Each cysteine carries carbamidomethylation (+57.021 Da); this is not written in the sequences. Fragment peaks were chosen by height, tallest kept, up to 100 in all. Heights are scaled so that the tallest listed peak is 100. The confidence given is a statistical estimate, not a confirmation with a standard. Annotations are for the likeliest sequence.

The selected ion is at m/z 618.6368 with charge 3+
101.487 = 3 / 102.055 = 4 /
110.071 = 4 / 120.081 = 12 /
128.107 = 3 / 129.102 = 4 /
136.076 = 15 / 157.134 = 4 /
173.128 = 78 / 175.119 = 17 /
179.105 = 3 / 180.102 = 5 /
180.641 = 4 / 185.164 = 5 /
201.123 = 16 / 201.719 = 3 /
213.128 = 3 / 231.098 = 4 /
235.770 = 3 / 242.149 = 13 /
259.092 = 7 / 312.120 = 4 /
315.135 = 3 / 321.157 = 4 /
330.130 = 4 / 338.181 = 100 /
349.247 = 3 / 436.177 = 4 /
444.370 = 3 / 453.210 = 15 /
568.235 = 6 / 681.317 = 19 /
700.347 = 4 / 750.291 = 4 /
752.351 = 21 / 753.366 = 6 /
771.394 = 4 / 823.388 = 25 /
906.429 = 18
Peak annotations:
y1 175.12
y2 338.18
y3 453.21
y4 568.24
y5 681.32
y6 752.35
y7 823.39
b2 201.12
b7 700.35
b8 771.39
y2-NH3 321.16
y3-NH3 436.18
y8-CH4SO 906.43
b8-H2O 753.37
a2 173.13
int. EE-CO 231.10
int. ALG 242.15
int. EE 259.09
int. EEA-H2O 312.12
int. EEA 330.13
immonium E 102.06
immonium Y 136.08
Candidate: SLEEALGALM[+15.9949]AALDDYR
Estimated confidence: 99%
Monoisotopic mass: 1852.8877 Da
Precursor error: +0.5 ppm
Share of listed intensity explained: 85%
Bonds covered: 10 of 16
From protein: Rho family-interacting cell polarization regulator 1 (RIPOR1, Q6ZS17)
Protein positions: 793-809
Organism: Homo sapiens
Observed mass: 1852.889 Da

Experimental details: Sample from Homo sapiens. Sample details: strain: HUVEC (primary human umbilical vein endothelial cells); material: endothelial cells; extract: cytoplasmic protein fraction; treatment: untreated control; method: Q Exactive, data-dependent acquisition, label-free. Protease: trypsin. Ion dissociation was performed by HCD.